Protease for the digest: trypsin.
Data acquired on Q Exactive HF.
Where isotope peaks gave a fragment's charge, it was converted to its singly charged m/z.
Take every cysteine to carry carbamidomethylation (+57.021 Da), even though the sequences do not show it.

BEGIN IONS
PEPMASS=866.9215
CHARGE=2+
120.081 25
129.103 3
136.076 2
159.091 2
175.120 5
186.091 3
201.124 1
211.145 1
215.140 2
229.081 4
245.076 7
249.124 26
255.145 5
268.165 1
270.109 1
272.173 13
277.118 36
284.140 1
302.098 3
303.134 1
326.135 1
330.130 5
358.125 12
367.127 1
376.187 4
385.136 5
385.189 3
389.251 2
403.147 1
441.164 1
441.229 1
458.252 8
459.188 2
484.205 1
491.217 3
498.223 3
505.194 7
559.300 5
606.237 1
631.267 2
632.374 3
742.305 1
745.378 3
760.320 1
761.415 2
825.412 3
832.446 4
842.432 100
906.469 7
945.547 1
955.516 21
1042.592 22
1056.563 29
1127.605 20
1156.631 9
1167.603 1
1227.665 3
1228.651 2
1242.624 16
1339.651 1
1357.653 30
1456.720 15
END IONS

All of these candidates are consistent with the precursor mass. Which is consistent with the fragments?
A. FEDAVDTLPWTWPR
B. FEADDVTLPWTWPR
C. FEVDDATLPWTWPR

C

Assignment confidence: confident
Peak annotations:
y6 842.432
b2 277.118
y11 1357.653
y8 1056.563
a2 249.124
immonium F 120.081
y7 955.516
y9 1127.605
y10 1242.624
y12 1456.720
y2 272.173
y3 458.252
y1 175.120
y2-NH3 255.145
y4 559.300
internal VDD 330.130
b3 376.187
internal PWT 385.189
b4 491.217
y5 745.378
y6-NH3 825.412
internal DDA 302.098
internal TL 215.140
immonium W 159.091
internal DDAT 403.147
b7-H2O 760.320
internal LP 211.145
b5 606.237
y3-NH3 441.229
internal PW 284.140
y11-H2O 1339.651